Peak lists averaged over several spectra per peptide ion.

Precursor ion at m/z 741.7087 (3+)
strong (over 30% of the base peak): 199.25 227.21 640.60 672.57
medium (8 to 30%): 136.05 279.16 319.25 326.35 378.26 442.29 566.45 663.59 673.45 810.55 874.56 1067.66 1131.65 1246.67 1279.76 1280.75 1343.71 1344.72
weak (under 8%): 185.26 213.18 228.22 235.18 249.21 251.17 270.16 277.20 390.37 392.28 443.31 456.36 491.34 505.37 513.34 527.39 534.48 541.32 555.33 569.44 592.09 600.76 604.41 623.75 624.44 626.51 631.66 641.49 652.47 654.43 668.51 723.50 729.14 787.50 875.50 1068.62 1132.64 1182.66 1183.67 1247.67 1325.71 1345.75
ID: LLVYDYLPN(deam)GSLSAM(ox)LHGSR
Confidence: very high, 99%
Chemical formula: C99H155N25O31S
Calculated monoisotopic mass: 2222.1042 Da
Matched intensity: 55%
Backbone bonds with an ion: 12 of 19
Residues the ladder does not order: Y4-D5, G10-L12, A14-M15, G18-R20
Annotation: imm(Y) at 136.05 | a2 at 199.25 | b2 at 227.21 | y3 at 319.25 | b3 at 326.35 | y11+++ at 378.26 | y4 at 456.36 | y11++ or b10-H2O++ at 566.45 | y5 at 569.44 | b5 at 604.41 | y13-H2O++ at 663.59 | y13++ at 672.57 | y14++ at 729.14 | y7 at 787.50 | y15++ at 810.55 | y8 at 874.56 | y11 at 1131.65 | y12 at 1246.67 | y12 iso1 at 1247.67 | y13-H2O at 1325.71 | y13 at 1343.71 | y13 iso1 at 1344.72

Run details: Sampled organism(s): Zea mays. The data were collected using HCD fragmentation. Fragment m/z values are accurate only to about 0.5.